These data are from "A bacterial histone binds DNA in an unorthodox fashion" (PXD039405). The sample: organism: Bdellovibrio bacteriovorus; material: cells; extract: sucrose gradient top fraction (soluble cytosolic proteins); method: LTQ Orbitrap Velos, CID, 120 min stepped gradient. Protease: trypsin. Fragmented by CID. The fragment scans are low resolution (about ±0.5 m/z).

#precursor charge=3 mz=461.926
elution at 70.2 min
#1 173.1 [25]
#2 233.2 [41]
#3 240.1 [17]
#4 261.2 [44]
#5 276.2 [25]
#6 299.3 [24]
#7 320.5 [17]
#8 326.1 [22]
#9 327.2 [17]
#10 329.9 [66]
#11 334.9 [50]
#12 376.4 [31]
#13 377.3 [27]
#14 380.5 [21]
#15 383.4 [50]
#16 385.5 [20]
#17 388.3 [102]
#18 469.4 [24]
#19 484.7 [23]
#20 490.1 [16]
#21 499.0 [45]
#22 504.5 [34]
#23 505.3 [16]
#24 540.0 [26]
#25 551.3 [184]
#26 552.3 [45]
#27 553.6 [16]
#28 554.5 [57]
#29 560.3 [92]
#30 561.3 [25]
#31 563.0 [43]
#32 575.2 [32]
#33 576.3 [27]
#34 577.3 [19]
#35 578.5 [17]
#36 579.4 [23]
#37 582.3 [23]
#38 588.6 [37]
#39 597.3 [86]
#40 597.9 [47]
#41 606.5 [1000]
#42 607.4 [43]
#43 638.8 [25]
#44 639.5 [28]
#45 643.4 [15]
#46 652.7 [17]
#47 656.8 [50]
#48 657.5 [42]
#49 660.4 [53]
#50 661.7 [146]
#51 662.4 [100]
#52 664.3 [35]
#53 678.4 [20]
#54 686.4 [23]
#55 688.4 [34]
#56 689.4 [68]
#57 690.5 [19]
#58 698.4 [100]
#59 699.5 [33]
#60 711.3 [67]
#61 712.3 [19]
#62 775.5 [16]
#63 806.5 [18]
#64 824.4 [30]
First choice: ATSQK[+57.0215]LFYGALK, moderate, 70%
Matched peaks: {"b2": 173.1, "y4": 388.3, "y5": 551.3, "y5 isotope": 552.3, "y10-H2O++": 597.3, "y10++": 606.5, "b6": 686.4, "y6": 698.4, "y6 isotope": 699.5}